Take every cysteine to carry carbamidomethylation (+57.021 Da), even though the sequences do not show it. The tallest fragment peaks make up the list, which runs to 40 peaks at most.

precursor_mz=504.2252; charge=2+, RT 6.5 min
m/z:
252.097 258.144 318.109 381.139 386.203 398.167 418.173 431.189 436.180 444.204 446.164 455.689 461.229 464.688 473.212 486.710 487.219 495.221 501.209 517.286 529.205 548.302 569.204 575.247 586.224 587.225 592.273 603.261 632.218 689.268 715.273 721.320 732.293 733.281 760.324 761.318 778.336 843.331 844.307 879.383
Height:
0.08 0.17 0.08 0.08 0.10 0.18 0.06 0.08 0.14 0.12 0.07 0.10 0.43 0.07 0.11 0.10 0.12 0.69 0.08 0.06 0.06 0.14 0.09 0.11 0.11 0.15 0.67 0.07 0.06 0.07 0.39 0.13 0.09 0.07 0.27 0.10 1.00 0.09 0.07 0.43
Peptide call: QTGEMGEQK - very high, 99%
Elemental formula: C39H66N12O17S; Theoretical neutral mass: 1006.4390 Da; Error: -3.1 ppm; Source protein: Tapemeasure protein (22, Q9B099); Taxon: Mycobacterium phage; Measured neutral mass: 1006.436 Da; Residues whose order the peaks leave open: G6-E7, Q8-K9
Fragment matches: 461.229 -> y4; 592.273 -> y5; 721.320 -> y6; 778.336 -> y7; 879.383 -> y8; 733.281 -> b7; 258.144 -> y2-NH3; 386.203 -> y3-H2O; 444.204 -> y4-NH3; 575.247 -> y5-NH3; 760.324 -> y7-H2O; 761.318 -> y7-NH3; 431.189 -> y8-H2O++; 398.167 -> b4-H2O; 529.205 -> b5-H2O; 586.224 -> b6-H2O; 715.273 -> b7-H2O; 843.331 -> b8-H2O; 844.307 -> b8-NH3; 495.221 -> prec-H2O++; 318.109 -> internal GEM

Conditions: Sample source (organism): Mycobacterium phage Bxb1. Sample conditions: material: purified phage particles; extract: SDS lysate, S-trap tryptic digest. Proteolysis: trypsin. Data were collected on timsTOF Pro 2.